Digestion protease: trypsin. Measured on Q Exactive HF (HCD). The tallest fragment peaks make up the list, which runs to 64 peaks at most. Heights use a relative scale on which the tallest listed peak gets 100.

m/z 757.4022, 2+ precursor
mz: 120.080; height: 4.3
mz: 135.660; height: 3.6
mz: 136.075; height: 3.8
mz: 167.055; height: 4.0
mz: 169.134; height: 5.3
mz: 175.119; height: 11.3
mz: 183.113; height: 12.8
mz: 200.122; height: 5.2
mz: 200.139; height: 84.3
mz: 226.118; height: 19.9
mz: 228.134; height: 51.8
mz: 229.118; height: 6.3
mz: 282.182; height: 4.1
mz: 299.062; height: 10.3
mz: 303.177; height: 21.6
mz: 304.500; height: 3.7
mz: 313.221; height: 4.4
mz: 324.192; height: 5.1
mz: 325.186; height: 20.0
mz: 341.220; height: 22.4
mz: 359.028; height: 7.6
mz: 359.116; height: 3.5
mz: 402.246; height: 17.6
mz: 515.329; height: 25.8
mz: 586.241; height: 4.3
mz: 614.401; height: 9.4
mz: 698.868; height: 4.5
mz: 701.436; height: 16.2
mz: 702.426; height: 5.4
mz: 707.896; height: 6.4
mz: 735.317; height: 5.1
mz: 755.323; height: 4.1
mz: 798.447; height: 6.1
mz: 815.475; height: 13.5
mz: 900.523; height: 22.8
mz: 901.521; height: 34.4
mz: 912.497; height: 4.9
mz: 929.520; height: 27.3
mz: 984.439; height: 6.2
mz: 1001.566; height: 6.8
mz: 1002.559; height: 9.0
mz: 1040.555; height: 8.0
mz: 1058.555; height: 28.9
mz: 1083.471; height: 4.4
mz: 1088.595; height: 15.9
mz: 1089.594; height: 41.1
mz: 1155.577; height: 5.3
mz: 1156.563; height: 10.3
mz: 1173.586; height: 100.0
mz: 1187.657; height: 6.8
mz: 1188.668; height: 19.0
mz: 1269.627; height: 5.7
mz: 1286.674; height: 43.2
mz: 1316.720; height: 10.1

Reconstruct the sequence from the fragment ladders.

The precursor ion at m/z 757.4022 carries charge 2+, so its neutral mass is 1512.790 Da.

y series, reading in from the C-terminus, initial value water plus a proton (19.018):
y1 175.119: +156.101 = R
y2 303.177: +128.058 = Q
y3 402.246: +99.069 = V
y4 515.329: +113.083 = L/I
y5 614.401: +99.072 = V
y6 701.436: +87.035 = S
y7 815.475: +114.039 = N
y8 929.520: +114.045 = N
y9 1058.555: +129.035 = E
y10 1173.586: +115.031 = D
y11 1286.674: +113.088 = L/I
From the last y ion up to MH+: 227.12 = tentatively A + R, or L/I + N, or Q + V, order unknown

b fragments, read from the N-terminus, starting with one proton (1.007):
b2 228.134: +227.127 = tentatively A + R, or L/I + N, or Q + V, order unknown
b3 341.220: +113.086 = L/I

Partial sequence: <gap 227.127>LDENNSVLVQR. L = Leu or Ile.

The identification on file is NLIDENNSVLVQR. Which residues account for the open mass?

NL weighs 227.127, for the gap of 227.127.
Calculated mass 1512.790 Da; observed 1512.790 Da.

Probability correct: 99%
Fragment annotation:
1173.59  y10
200.14  a2
228.13  b2
1286.67  y11
1058.56  y9
929.52  y8
515.33  y4
341.22  b3
303.18  y2
402.25  y3
701.44  y6
815.48  y7
175.12  y1
1156.56  y10-NH3
614.40  y5
1040.56  y9-H2O
229.12  internal ID
798.45  y7-NH3
1269.63  y11-NH3
1155.58  y10-H2O
324.19  b3-NH3
912.50  y8-NH3
313.22  a3